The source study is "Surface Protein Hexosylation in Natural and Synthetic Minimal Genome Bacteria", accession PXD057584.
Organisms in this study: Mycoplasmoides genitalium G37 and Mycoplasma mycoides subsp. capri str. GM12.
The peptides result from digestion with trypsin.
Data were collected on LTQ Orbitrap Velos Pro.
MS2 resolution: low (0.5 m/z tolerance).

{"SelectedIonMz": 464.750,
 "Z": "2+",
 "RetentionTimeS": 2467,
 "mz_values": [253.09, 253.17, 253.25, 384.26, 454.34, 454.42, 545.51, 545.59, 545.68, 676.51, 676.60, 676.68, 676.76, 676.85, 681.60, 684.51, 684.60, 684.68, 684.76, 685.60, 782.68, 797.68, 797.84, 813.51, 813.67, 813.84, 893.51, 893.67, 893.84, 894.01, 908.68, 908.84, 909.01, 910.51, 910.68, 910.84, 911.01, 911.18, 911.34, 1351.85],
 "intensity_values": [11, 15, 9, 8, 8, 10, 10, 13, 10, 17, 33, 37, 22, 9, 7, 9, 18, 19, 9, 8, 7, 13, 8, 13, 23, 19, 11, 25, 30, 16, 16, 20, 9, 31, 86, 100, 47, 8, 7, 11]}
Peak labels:
| m/z | ion |
|---|---|
| 676.68 | y6 |
| 813.67 | y7 |
| 253.17 | b2 |
| 545.59 | y5 |
| 384.26 | b3 |
| 782.68 | b7 |
Match: DHMITLAK
Confidence in the match: tentative, 60%
Could also be: none in contention
Neutral mass: 927.485 Da